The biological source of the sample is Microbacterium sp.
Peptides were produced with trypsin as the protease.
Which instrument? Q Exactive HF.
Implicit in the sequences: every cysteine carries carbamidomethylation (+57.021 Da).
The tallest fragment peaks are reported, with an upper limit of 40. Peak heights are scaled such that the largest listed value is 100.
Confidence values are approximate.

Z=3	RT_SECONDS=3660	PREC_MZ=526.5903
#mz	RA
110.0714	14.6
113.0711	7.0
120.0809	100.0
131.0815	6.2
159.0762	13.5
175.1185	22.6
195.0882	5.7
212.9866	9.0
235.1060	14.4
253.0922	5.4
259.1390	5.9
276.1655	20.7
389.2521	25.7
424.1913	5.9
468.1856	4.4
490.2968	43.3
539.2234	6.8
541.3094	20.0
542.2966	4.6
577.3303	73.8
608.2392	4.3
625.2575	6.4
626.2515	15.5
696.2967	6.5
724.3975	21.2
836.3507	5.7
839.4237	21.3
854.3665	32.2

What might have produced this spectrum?
GTAGHDSIDFSTLTR (prob. 99%)

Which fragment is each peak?
120.0809 imm F; 577.3303 y5; 490.2968 y4; 854.3665 b9; 389.2521 y3; 175.1185 y1; 839.4237 y7; 724.3975 y6; 276.1655 y2; 626.2515 b7; 110.0714 imm H; 235.1060 int FS; 159.0762 b2; 539.2234 b6; 131.0815 a2; 424.1913 b5; 259.1390 y2-NH3; 836.3507 b9-H2O; 195.0882 int GH; 253.0922 int HD; 608.2392 b7-H2O

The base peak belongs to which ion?
That's imm F at m/z 120.0809, in other words the immonium ion of phenylalanine.